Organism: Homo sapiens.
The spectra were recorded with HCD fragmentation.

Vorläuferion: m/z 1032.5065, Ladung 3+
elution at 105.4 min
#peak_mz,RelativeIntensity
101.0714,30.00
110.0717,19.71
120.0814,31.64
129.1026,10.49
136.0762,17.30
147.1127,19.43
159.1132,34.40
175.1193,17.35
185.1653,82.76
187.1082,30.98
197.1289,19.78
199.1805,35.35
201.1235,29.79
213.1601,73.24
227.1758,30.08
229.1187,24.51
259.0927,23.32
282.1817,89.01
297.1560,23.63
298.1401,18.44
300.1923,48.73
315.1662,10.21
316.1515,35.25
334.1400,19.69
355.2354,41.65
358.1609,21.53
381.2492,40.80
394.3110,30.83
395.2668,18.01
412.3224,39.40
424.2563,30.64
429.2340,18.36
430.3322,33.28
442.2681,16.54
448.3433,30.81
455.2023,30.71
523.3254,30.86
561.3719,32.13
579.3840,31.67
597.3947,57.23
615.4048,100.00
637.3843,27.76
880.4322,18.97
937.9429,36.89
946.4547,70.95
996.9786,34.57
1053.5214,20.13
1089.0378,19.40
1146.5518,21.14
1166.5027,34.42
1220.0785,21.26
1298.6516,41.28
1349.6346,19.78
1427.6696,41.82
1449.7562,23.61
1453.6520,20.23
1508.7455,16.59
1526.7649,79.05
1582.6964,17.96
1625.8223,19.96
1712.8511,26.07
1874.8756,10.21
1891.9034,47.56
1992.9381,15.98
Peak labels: 455.2023 -> y5; 1166.5027 -> y11; 1453.6520 -> y14; 1582.6964 -> y15; 1891.9034 -> y18; 946.4547 -> y18++; 1992.9381 -> y19; 996.9786 -> y19++; 1053.5214 -> y20++; 1089.0378 -> y21++; 1146.5518 -> y22++; 1220.0785 -> y23++; 213.1601 -> b2; 300.1923 -> b3; 1874.8756 -> y18-NH3; 937.9429 -> y18-NH3++; 282.1817 -> b3-H2O; 381.2492 -> b4-H2O; 185.1653 -> a2; 298.1401 -> internal SVE-H2O; 316.1515 -> internal SVE; 334.1400 -> internal FDA; 358.1609 -> internal VEE; 429.2340 -> internal LSVE; 101.0714 -> immonium Q; 110.0717 -> immonium H; 120.0814 -> immonium F
Candidate: VLSVEEFDALTPVIESSLHQVESMHGAGN (confidence 90%)
Modified residues: none
Chemical formula: C134H211N35O47S
Mass error: +1.9 ppm
Matched intensity: 45%
Bonds covered: 12 of 28
From protein: tRNA (guanosine(18)-2'-O)-methyltransferase TARBP1 (TARBP1, Q13395)
Residues: 1303-1331
Taxon: Homo sapiens
Measured neutral mass: 3094.498 Da
Order taken from the database: V1-L2, V4-E6, P12-I14, S16-L18, H19-M24, H25-N29